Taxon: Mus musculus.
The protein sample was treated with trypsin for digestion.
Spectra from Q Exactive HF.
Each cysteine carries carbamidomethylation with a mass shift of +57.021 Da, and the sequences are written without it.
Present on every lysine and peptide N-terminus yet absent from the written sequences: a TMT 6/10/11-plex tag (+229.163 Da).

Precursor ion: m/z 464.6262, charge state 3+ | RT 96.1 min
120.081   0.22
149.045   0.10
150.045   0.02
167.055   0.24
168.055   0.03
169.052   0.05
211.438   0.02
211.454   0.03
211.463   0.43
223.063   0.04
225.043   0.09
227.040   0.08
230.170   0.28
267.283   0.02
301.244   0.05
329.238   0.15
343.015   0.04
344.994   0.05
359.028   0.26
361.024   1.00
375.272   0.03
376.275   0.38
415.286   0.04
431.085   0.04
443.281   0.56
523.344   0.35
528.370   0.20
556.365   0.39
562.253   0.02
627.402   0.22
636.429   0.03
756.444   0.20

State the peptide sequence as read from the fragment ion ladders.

Given a precursor m/z of 464.6262 and a charge of 3+, the neutral mass equals 1390.857 Da.

We read the y series from the C-terminus, starting from water plus a proton (19.018):
y1 376.275: +357.257 = K(+229.16)
y2 523.344: +147.069 = F
y3 636.429: +113.085 = L/I
The gap from the last y ion to the whole peptide (MH+) is 755.44, which corresponds to residues not identified by this step

The b series is read from the N-terminus and starts from a proton (1.007):
b1 329.238: +328.231 = V with the terminal +229.16
b2 443.281: +114.043 = N
b3 556.365: +113.084 = L/I
b4 627.402: +71.037 = A
b5 756.444: +129.042 = E
Final b -> MH+ less water: 617.41 = residues not identified by this step

It matches VNLAELFK, which is 1390.859 Da by calculation. Note that the steps do not separate L from I.

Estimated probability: 0.99
Fragment assignments: imm. F at 120.081, cleaved tag at 230.170, a1 at 301.244, b1 at 329.238, y1 at 376.275, a2 at 415.286, b2 at 443.281, y2 at 523.344, a3 at 528.370, b3 at 556.365, b4 at 627.402, y3 at 636.429, b5 at 756.444